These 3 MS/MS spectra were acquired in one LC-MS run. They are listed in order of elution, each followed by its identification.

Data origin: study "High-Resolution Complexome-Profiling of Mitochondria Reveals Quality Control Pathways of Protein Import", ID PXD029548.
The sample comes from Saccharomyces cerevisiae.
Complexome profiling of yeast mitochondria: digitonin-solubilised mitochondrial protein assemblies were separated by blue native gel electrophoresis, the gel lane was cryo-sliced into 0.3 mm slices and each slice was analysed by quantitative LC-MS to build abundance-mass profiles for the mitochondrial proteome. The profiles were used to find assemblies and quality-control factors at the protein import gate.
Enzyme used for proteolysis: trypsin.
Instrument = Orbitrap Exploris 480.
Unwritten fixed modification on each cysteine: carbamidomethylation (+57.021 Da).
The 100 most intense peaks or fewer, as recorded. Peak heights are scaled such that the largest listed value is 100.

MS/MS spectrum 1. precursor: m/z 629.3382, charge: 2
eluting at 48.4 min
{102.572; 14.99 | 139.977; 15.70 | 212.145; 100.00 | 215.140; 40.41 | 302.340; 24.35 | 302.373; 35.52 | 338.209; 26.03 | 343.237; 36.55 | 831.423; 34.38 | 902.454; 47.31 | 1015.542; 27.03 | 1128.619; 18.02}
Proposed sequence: EILASTDGQPVK (confidence 0.90)
Share of listed intensity explained: 55%
Peak labels: 343.237 is y3, 831.423 is y8, 902.454 is y9, 1015.542 is y10, 1128.619 is y11, 338.209 is b3-H2O, 215.140 is a2

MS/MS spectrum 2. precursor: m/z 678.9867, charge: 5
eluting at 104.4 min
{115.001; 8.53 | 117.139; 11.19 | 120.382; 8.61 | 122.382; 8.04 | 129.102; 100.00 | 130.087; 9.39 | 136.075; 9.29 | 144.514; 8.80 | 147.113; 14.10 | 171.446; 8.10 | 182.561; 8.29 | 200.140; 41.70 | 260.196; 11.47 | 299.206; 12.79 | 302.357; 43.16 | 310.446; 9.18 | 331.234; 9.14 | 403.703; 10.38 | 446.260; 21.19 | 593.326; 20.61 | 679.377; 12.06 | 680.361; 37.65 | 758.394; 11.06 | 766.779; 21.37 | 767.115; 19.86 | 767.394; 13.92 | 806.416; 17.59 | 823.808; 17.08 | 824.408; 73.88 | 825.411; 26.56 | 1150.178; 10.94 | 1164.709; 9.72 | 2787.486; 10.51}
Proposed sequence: AKVSDSGIVTLAYKQLLRPGVTLGVGSSFDALK (confidence 0.90)
Share of listed intensity explained: 68%
Peak labels: 147.113 is y1, 260.196 is y2, 331.234 is y3, 446.260 is y4, 593.326 is y5, 767.394 is y7, 824.408 is y8, 200.140 is b2, 299.206 is b3, 758.394 is b8, 766.779 is b22^3+, 129.102 is y1-H2O, 130.087 is y1-NH3, 806.416 is y8-H2O, 403.703 is y8-H2O^2+, 136.075 is immonium Y, 767.115 is b22^3+ isotope, 825.411 is y8 isotope

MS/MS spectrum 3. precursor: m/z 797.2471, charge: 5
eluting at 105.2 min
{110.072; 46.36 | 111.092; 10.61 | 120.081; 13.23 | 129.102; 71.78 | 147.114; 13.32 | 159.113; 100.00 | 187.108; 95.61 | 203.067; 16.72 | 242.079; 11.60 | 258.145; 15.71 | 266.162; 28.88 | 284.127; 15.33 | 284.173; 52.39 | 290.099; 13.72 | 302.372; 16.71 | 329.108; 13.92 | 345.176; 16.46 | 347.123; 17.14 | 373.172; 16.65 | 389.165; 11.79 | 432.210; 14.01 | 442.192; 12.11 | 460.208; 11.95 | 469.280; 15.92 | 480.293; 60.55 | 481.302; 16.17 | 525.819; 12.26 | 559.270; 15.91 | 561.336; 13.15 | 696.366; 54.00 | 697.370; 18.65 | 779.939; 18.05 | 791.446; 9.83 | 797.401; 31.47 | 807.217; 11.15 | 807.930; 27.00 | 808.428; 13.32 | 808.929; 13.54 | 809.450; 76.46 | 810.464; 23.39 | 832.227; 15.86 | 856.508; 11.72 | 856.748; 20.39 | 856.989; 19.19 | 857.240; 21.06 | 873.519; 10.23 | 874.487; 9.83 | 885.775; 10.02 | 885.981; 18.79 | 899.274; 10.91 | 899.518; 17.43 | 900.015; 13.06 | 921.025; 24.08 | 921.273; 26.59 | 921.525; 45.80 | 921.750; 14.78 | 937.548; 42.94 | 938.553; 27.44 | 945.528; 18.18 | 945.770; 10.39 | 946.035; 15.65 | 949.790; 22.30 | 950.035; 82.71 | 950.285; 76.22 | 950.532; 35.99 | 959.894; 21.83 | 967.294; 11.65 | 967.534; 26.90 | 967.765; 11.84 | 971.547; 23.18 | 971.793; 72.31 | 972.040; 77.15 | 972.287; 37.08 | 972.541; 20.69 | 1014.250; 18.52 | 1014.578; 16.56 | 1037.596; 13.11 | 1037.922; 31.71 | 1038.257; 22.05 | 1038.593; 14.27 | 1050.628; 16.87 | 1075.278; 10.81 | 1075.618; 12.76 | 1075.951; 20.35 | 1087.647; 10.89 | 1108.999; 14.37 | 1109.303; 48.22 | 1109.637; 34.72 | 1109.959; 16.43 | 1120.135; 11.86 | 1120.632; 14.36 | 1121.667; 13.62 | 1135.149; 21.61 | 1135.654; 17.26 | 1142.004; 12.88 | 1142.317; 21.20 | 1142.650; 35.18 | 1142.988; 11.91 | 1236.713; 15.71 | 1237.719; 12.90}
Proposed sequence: VSDSGIVTLAYKQLLRPGVTLGVGSSFDALKLSEPVHK (confidence 0.99)
Share of listed intensity explained: 54%
Peak labels: 147.114 is y1, 284.173 is y2, 480.293 is y4, 696.366 is y6, 809.450 is y7, 937.548 is y8, 469.280 is y8^2+, 1050.628 is y9, 525.819 is y9^2+, 1121.667 is y10, 561.336 is y10^2+, 1236.713 is y11, 807.930 is y15^2+, 885.981 is y17^2+, 1037.596 is y29^3+, 1075.278 is y30^3+, 1142.004 is y32^3+, 187.108 is b2, 389.165 is b4, 559.270 is b6, 921.525 is b17^2+, 950.035 is b18^2+, 1135.149 is b22^2+, 129.102 is y1-H2O, 266.162 is y2-H2O, 791.446 is y7-H2O, 284.127 is b3-H2O, 159.113 is a2, 203.067 is int. SD, 258.145 is int. SGI, 290.099 is int. SDS, 347.123 is int. SDSG, 373.172 is int. DSGI, 110.072 is immonium H, 120.081 is immonium F, 697.370 is y6 isotope, 808.428 is y15^2+ isotope, 808.929 is y15^2+ 2nd isotope, 938.553 is y8 isotope, 950.532 is b18^2+ isotope, 1037.922 is y29^3+ isotope, 1038.257 is y29^3+ 2nd isotope, 1038.593 is y29^3+ 3rd isotope, 1075.618 is y30^3+ isotope, 1075.951 is y30^3+ 2nd isotope, 1135.654 is b22^2+ isotope, 1237.719 is y11 isotope